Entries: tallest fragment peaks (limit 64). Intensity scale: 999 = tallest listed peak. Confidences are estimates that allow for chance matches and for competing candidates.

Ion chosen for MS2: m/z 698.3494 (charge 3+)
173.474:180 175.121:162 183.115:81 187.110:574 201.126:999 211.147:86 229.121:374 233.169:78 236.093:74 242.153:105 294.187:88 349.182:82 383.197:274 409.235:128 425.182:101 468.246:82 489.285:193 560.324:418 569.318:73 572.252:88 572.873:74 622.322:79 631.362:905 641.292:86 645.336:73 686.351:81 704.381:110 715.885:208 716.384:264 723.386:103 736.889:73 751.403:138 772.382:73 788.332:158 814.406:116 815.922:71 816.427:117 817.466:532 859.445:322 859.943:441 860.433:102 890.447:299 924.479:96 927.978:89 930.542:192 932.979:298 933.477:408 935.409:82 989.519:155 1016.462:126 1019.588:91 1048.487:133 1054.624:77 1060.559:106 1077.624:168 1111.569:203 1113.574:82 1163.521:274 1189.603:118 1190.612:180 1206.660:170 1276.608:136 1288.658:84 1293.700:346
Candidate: DLFSEAHSEFLK[Carboxymethyl]AASNLR (0.75)
Fragment assignments:
a2: 201.13
y6: 631.36
y7: 817.47
y15 2+ isotope: 859.94
y5: 560.32
y16 2+ isotope: 933.48
b2: 229.12
y11: 1293.70
y15 2+: 859.45
y16 2+: 932.98
b10: 1163.52
y12 2+ isotope: 716.38
y12 2+: 715.89
y4: 489.29
y8: 930.54
y10: 1206.66
y9: 1077.62
y1: 175.12
y17 2+: 989.52
y13 2+: 751.40
b11: 1276.61
y7 2+: 409.24
b9: 1016.46
y14 2+ isotope: 816.43
internal-SEAH: 425.18
y16 3+: 622.32
y14 2+: 815.92

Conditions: The analysed material came from Sus scrofa. Sample conditions: material: small intestinal submucosa; treatment: decellularized (commercial). The protein sample was treated with trypsin for digestion. Instrument | Orbitrap Fusion.